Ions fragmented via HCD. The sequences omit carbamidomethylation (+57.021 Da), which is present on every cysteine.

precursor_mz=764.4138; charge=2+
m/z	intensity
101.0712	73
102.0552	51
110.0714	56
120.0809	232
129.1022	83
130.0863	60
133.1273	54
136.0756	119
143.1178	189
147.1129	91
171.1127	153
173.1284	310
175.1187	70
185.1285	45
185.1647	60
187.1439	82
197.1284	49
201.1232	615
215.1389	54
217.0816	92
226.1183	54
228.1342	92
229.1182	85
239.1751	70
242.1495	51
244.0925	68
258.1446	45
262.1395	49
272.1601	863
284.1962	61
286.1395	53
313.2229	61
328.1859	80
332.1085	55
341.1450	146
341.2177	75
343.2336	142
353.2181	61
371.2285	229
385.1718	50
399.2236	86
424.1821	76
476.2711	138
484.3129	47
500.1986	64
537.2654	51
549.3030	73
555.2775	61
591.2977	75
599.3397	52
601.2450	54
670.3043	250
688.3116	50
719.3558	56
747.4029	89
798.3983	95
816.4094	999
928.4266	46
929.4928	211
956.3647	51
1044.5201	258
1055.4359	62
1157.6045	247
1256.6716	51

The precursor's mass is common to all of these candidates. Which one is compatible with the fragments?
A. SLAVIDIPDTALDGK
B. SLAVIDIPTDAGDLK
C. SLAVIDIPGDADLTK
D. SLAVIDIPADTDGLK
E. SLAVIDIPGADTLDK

Answer: E

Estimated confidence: 99%
Identified fragments:
147.1129	y1
262.1395	y2
476.2711	y4
591.2977	y5
719.3558	y7
816.4094	y8
929.4928	y9
1044.5201	y10
1157.6045	y11
1256.6716	y12
201.1232	b2
272.1601	b3
371.2285	b4
484.3129	b5
599.3397	b6
129.1022	y1-18
130.0863	y1-17
798.3983	y8-18
353.2181	b4-18
173.1284	a2
343.2336	a4
143.1178	internal AV-28
171.1127	internal AV
185.1285	internal LA
187.1439	internal TL-28
197.1284	internal TL-18
215.1389	internal TL
217.0816	internal DT
226.1183	internal PGA
229.1182	internal ID
244.0925	internal GAD
284.1962	internal LAV
328.1859	internal VID
341.1450	internal PGAD
399.2236	internal AVID
555.2775	internal PGADTL